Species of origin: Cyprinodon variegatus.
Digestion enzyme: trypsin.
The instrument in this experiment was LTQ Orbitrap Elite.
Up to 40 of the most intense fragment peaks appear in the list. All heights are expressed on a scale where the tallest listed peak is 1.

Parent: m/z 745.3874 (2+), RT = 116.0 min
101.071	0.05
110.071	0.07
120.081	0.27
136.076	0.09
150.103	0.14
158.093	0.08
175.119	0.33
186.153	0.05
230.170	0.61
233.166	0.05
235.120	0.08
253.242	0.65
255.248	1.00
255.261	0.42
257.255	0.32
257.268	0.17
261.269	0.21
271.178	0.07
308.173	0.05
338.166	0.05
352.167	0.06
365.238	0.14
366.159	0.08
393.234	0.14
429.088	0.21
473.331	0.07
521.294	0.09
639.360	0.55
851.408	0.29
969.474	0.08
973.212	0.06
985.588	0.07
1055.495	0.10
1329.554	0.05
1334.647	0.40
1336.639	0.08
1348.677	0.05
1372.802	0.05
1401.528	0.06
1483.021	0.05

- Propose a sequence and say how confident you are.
  [TMT6plex]-YQSQDFGFIR (0.99)

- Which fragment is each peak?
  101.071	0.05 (imm. Q)
110.071	0.07 (?)
120.081	0.27 (imm. F)
136.076	0.09 (imm. Y)
150.103	0.14 (?)
158.093	0.08 (y1-NH3)
175.119	0.33 (y1)
186.153	0.05 (?)
230.170	0.61 (cleaved tag)
233.166	0.05 (?)
235.120	0.08 (?)
253.242	0.65 (?)
255.248	1.00 (?)
255.261	0.42 (?)
257.255	0.32 (?)
257.268	0.17 (?)
261.269	0.21 (?)
271.178	0.07 (y2-NH3)
308.173	0.05 (?)
338.166	0.05 (?)
352.167	0.06 (internal FGF)
365.238	0.14 (a1)
366.159	0.08 (?)
393.234	0.14 (b1)
429.088	0.21 (?)
473.331	0.07 (?)
521.294	0.09 (b2)
639.360	0.55 (y5)
851.408	0.29 (b5)
969.474	0.08 (y8)
973.212	0.06 (?)
985.588	0.07 (?)
1055.495	0.10 (b7)
1329.554	0.05 (?)
1334.647	0.40 (?)
1336.639	0.08 (?)
1348.677	0.05 (?)
1372.802	0.05 (?)
1401.528	0.06 (?)
1483.021	0.05 (?)